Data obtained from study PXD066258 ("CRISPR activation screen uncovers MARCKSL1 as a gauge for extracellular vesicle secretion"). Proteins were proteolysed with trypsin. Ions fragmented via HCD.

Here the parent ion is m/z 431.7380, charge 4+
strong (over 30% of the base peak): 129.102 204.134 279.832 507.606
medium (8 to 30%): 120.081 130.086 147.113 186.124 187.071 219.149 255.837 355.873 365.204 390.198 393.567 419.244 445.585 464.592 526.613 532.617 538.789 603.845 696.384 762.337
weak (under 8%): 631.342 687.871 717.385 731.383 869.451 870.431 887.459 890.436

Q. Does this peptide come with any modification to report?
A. Negative.

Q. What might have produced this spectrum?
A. RVGRRPDQQLQGEGK
Confidence: near certain, 99%

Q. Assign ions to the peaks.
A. 279.832 b(7) 3+ | 129.102 y(1)-H2O | 204.134 y(2) | 507.606 b(13) 3+ | 419.244 b(7) 2+ | 365.204 b(9) 3+ | 464.592 b(12) 3+ | 445.585 b(11) 3+ | 120.081 b(2)-NH3 2+ | 130.086 y(1)-NH3 | 538.789 b(9)-NH3 2+ | 147.113 y(1) | 526.613 b(14) 3+ | 390.198 y(4) | 186.124 y(2)-H2O | 696.384 b(12) 2+ | 187.071 internal GE | 603.845 b(10) 2+ | 687.871 b(12)-NH3 2+ | 887.459 y(8) | 631.342 y(6) | 870.431 y(8)-NH3 | 869.451 y(8)-H2O

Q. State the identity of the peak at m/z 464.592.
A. Ion b(12) 3+ is the peak at m/z 464.592: the first 12 residues (RVGRRPDQQLQG), charge 3+.

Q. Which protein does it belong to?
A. SERPINE1 mRNA-binding protein 1 (SERBP1, Q8NC51), residues 108 to 122.